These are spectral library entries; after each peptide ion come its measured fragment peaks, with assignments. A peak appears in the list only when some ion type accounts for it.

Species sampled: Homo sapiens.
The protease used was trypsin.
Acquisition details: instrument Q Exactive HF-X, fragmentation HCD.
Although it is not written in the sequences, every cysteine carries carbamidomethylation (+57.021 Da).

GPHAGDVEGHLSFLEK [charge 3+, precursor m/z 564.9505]
#1 102.055(22%) immonium E
#2 110.071(100%) immonium H
#3 120.081(24%) immonium F
#4 127.087(27%) a2
#5 129.102(66%) y1-H2O
#6 130.086(48%) y1-NH3
#7 147.113(56%) y1
#8 155.080(11%) b2
#9 159.076(45%) EG-CO internal
#10 173.128(29%) LS-CO internal
#11 181.109(10%) HA-CO internal
#12 187.071(58%) EG internal
#13 195.088(11%) GH internal
#14 201.124(12%) LS internal
#15 209.103(24%) HA internal
#16 258.143(20%) y2-H2O
#17 274.130(31%) b3-H2O
#18 276.155(21%) y2
#19 292.140(17%) b3
#20 348.192(19%) LSF internal
#21 479.216(31%) b10²⁺
#22 513.588(23%) y14³⁺
#23 570.261(17%) b12-H2O²⁺
#24 579.271(20%) b12²⁺
#25 623.336(31%) y5
#26 652.799(14%) b13²⁺
#27 701.351(33%) y13²⁺
#28 736.424(24%) y6
#29 769.878(14%) y14²⁺
#30 820.362(22%) b9
#31 930.500(14%) y8
Confidence: high, 99%

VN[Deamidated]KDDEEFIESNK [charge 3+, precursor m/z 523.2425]
#1 102.055(16%) immonium E
#2 120.081(53%) immonium F
#3 129.102(100%) y1-H2O
#4 147.113(13%) y1
#5 187.107(16%) a2
#6 244.126(8%) y2-NH3
#7 261.158(7%) y2
#8 325.185(8%) b3-H2O
#9 343.198(7%) b3
#10 348.188(19%) y3
#11 459.218(15%) y4-H2O
#12 477.231(42%) y4
#13 590.316(31%) y5
#14 702.289(10%) b6
#15 734.824(15%) y12²⁺
#16 737.386(12%) y6
#17 831.332(15%) b7
#18 978.403(6%) b8
Confidence: high, 98%

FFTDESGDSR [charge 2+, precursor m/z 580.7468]
#1 120.081(100%) immonium F
#2 175.119(13%) y1
#3 217.081(6%) TD internal
#4 262.151(41%) y2
#5 267.149(66%) a2
#6 295.143(22%) b2
#7 417.177(4%) y4-NH3
#8 434.194(5%) y4
#9 498.209(7%) y9-H2O²⁺
#10 521.233(16%) y5
#11 650.274(23%) y6
#12 765.303(24%) y7
#13 848.342(7%) y8-H2O
#14 866.348(70%) y8
#15 1013.423(7%) y9
Confidence: high, 99%